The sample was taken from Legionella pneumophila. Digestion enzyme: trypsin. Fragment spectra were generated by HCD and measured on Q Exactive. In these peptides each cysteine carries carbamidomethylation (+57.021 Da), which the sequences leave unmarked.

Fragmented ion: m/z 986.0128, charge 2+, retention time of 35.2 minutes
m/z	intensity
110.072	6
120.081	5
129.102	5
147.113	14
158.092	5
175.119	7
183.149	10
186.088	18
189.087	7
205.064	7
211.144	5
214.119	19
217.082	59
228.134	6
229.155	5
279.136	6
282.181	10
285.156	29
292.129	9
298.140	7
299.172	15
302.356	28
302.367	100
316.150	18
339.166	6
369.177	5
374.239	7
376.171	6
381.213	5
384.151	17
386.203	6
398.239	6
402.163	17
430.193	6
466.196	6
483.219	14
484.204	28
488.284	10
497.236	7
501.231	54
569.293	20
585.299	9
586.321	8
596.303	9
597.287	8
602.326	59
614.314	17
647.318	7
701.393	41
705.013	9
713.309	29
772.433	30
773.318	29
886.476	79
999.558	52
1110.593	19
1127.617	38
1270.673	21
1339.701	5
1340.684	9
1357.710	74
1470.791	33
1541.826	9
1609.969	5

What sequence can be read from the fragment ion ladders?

The precursor appears at m/z 986.0128 with charge 2+; its neutral mass is 1970.011 Da.

The y series goes from the C-terminus, and its starting value is water plus a proton (19.018):
y1 147.113: +128.095 = K
y3 374.239: +227.126 = a mass that would fit A + R, or L/I + N, or Q + V
y4 488.284: +114.045 = N
y5 602.326: +114.042 = N
y6 701.393: +99.067 = V
y7 772.433: +71.040 = A
y8 886.476: +114.043 = N
y9 999.558: +113.082 = L/I
y10 1127.617: +128.059 = Q
y11 1270.673: +143.056 = E(+14.02)
y12 1357.710: +87.037 = S
y13 1470.791: +113.081 = L/I
y14 1541.826: +71.035 = A
Mass difference, last y ion to MH+: 429.19 = a gap that this step does not resolve

b-ion ladder, read starting at the N-terminus, from a single proton (1.007):
b2 217.082: +216.075 = a mass that would fit D + T, or E + S
b3 316.150: +99.068 = V
b4 430.193: +114.043 = N
b5 501.231: +71.038 = A
b6 614.314: +113.083 = L/I

Result: [gap 216.075]VNALSE(me)QLNAVNN[gap 227.126]K, incomplete where a mass is shown. L stands for leucine or isoleucine, which have the same mass.

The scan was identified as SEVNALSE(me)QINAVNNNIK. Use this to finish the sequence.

The gap of 216.075 is SE, calculated 216.075.
The gap of 227.126 is NI, calculated 227.127.
The peptide's calculated mass is 1970.007 Da.

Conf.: 90%
Labelled peaks: 886.48 -> y8, 1357.71 -> y12, 217.08 -> b2, 602.33 -> y5, 501.23 -> b5, 999.56 -> y9, 701.39 -> y6, 1127.62 -> y10, 1470.79 -> y13, 772.43 -> y7, 285.16 -> VNA internal, 484.20 -> b5-NH3, 1270.67 -> y11, 214.12 -> VN internal, 1110.59 -> y10-NH3, 316.15 -> b3, 186.09 -> NA internal, 614.31 -> b6, 299.17 -> NAL internal, 147.11 -> y1, 483.22 -> b5-H2O, 488.28 -> y4, 1541.83 -> y14, 1340.68 -> y12-NH3, 585.30 -> y5-NH3, 596.30 -> b6-H2O, 597.29 -> b6-NH3, 586.32 -> a6, 298.14 -> b3-H2O, 189.09 -> a2, 374.24 -> y3, 228.13 -> IN internal, 386.20 -> NALS internal, 398.24 -> VNAL internal, 430.19 -> b4, 158.09 -> NA-CO internal, 1339.70 -> y12-H2O, 129.10 -> y1-H2O